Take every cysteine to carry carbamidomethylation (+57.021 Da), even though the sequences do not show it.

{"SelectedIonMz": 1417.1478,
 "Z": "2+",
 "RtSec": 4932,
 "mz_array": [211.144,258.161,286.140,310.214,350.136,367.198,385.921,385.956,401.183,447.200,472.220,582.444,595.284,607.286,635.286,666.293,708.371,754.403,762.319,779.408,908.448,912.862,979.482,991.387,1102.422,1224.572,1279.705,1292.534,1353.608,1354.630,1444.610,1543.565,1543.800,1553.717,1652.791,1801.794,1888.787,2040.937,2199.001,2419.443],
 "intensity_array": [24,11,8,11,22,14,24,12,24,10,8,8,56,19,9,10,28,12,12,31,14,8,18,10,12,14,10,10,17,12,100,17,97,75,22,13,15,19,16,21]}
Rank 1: VAYDMGGVMEQVSLENMAEAINNYGK
Estimated confidence: 0.90
Modified residues: none; Chemical formula: C120H189N31O42S3; Calculated monoisotopic mass: 2832.2769 Da; Mass error: +1.5 ppm; Matched intensity: 38%; Bond coverage: 11 of 25; Protein match: Protein-glutamate methylesterase/protein-glutamine glutaminase (cheB, A0A0B7GRT4); Observed mass: 2832.281 Da; Order not shown by the fragments: V1-V8, M9-Q11, S13-L14, N16-M17, Y24-K26
Identified fragments: 1553.717 (y14+), 595.284 (y5+), 779.408 (y7+), 708.371 (y6+), 350.136 (int. AYD), 1652.791 (y15+), 2040.937 (y18+), 979.482 (y9+), 1353.608 (y12+), 1224.572 (y11+), 908.448 (y8+), 367.198 (y3+)

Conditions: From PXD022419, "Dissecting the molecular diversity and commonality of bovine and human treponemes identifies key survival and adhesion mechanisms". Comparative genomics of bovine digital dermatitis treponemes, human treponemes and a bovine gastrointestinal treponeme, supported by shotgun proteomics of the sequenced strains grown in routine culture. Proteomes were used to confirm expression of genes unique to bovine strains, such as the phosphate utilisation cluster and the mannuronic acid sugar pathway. Protease used: trypsin. The spectra were recorded on Q Exactive.